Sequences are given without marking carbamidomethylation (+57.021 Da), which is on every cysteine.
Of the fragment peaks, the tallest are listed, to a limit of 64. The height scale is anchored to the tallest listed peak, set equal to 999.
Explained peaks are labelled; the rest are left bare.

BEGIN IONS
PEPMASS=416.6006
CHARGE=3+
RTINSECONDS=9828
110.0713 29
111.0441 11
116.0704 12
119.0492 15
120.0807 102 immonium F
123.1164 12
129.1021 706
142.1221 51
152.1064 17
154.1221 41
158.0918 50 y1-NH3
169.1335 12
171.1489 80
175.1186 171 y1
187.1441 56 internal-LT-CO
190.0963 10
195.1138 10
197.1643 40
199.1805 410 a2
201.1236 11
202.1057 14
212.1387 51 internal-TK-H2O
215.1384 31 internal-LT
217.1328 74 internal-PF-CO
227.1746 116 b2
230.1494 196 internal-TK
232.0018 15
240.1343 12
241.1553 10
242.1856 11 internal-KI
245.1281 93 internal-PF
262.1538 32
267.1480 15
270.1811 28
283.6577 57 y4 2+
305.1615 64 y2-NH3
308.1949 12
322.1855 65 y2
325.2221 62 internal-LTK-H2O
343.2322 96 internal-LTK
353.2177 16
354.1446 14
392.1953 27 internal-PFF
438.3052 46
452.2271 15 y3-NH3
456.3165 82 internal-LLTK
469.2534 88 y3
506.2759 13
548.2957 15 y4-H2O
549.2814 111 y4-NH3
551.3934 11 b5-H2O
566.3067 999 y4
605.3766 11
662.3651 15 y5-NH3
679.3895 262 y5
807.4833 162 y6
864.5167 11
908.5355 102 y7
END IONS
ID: LLLTKIPFFR
Confidence: confident, 99%
PTMs: none
Chemical formula: C63H102N14O12
Matched intensity: 73%
Taxon: Homo sapiens
Order not shown by the fragments: none

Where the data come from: The sample was prepared from Homo sapiens. The sample: material: primary fibroblasts; treatment: interleukin 1-beta; extract: cytoplasmic fraction; method: Q Exactive, data-dependent, label-free. enzyme=trypsin. Peptide fragmentation: HCD.